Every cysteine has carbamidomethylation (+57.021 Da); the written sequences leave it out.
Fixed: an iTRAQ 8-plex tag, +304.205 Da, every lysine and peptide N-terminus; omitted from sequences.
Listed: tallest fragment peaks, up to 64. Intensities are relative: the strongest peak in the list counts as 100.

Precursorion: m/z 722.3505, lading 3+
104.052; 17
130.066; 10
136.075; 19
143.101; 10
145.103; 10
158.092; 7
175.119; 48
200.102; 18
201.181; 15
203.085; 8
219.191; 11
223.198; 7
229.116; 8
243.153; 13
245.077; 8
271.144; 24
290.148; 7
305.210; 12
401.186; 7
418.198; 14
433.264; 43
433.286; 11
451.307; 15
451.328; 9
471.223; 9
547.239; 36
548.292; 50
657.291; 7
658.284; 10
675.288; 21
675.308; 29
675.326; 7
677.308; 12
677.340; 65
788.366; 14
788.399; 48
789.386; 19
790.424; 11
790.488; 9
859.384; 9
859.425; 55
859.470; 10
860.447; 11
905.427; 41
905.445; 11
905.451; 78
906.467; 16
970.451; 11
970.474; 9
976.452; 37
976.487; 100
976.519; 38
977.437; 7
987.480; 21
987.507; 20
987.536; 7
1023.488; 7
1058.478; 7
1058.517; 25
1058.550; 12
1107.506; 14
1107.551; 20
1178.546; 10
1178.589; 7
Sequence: QDELDAMAQALQEQDR (0.99)
PTMs: only the fixed ones; Chemical formula: C81[13C]7H145N26[15N]O34S; From protein: Promyelocytic leukemia (PML, A0ABI7YN18); Taxon: Felis catus
Annotation: 175.119: y1, 290.148: y2, 418.198: y3, 547.239: y4, 675.308: y5, 788.399: y6, 859.425: y7, 987.480: y8, 1058.517: y9, 433.264: b1, 548.292: b2, 677.340: b3, 790.424: b4, 905.451: b5, 976.487: b6, 1107.551: b7, 1178.546: b8, 158.092: y1-NH3, 657.291: y5-H2O, 658.284: y5-NH3, 970.451: y8-NH3, 200.102: AQ internal, 203.085: AM internal, 229.116: LD internal, 245.077: DE internal, 104.052: immonium M, 305.210: intact tag

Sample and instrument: Taxon: Felis catus. Experimental condition: time: 7 days post-infection. Peptides were produced with trypsin as the protease. Source instrument: TripleTOF 5600.